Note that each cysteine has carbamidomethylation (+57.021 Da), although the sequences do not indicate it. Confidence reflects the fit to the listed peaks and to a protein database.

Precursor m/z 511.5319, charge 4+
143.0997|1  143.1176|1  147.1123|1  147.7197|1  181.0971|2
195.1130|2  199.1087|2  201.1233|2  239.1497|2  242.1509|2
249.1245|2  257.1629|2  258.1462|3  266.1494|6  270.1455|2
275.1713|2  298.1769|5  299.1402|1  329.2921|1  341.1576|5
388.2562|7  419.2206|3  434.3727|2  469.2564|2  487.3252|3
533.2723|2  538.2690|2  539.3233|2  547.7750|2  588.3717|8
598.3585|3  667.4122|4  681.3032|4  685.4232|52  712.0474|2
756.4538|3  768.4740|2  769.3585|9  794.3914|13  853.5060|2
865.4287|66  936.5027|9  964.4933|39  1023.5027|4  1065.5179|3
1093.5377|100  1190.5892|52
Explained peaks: {"y1+ +K": 147.11, "y2+ +Q": 275.17, "y3+ +L": 388.26, "y4+ +V": 487.33, "y5+ +T": 588.37, "y6+ +P": 685.42, "y7+ +A": 756.45, "y8+ +P": 853.51, "b6+": 681.30, "b6++": 341.16, "b7+ +L": 794.39, "b8+ +A": 865.43, "b9+ +V": 964.49, "b10+ +E": 1093.54, "b11+ +P": 1190.59, "y2-H2O+": 257.16, "y2-NH3+": 258.15, "y6-H2O+": 667.41, "b10-H2O++": 538.27, "a9+": 936.50, "int PT-H2O": 181.10, "int PP": 195.11, "int PT": 199.11, "int TV": 201.12, "int LQ": 242.15, "int PPA": 266.15, "int APT": 270.15, "int PTV": 298.18}
Likeliest peptide: TGNRHDLAVEPPAPTVLQK
Posterior probability: 99%
Modifications: none | Chemical formula: C89H147N27O28 | Theoretical neutral mass: 2042.0909 Da | Intensity explained: 90% | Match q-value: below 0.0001 | Measured neutral mass: 2042.098 Da | Order taken from the database: T1-D6

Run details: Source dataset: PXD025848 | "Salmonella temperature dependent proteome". The sample was prepared from Salmonella enterica subsp. enterica serovar Typhimurium str. 14028S. Recorded for this sample: strain: 14028s (NCTC 12023); genotype: wild type; material: whole cell lysate; treatment: growth temperature 20 °C; medium: LB medium. Proteolysis: trypsin. Instrument: Q Exactive.